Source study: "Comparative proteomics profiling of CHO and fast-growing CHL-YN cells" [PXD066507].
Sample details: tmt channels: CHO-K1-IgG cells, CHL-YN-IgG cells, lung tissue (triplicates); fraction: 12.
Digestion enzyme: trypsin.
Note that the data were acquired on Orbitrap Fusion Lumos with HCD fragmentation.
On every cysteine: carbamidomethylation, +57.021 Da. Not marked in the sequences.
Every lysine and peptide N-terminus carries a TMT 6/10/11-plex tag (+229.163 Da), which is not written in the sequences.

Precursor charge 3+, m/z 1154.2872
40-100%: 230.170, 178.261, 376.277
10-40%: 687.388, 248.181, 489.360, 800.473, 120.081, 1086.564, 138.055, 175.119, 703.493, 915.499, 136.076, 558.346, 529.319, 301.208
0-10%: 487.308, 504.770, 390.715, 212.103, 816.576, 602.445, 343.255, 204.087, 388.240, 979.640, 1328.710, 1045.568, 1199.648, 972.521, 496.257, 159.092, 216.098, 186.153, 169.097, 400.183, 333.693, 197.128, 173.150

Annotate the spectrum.
230.170 → whole tag
376.277 → y1
687.388 → b5
489.360 → y2
800.473 → b6
120.081 → immonium F
1086.564 → b9
703.493 → y4
915.499 → b7
136.076 → immonium Y
558.346 → b4
301.208 → b1
487.308 → b3
816.576 → y5
602.445 → y3
388.240 → b2
979.640 → y6
1199.648 → b10
972.521 → b8
216.098 → internal-QS
400.183 → internal-LN(+0.98)GN

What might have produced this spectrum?
ASVAELN(+0.98)GNIQSVSETSSTTFQYLTLLK
Assignment confidence: confident
Not ruled out: none found

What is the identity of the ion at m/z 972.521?
Assignment for m/z 972.521: b8, i.e. the first 8 residues (ASVAELNG), charge 1+.

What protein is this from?
Fibrinogen beta chain (Fgb, A0A061ILB2), residues 113 to 140 (other genes whose proteins hold it: 1).

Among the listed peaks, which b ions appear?
b1, b2, b3, b4, b5, b6, b7, b8, b9 and b10.

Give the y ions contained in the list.
y1, y2, y3, y4, y5 and y6.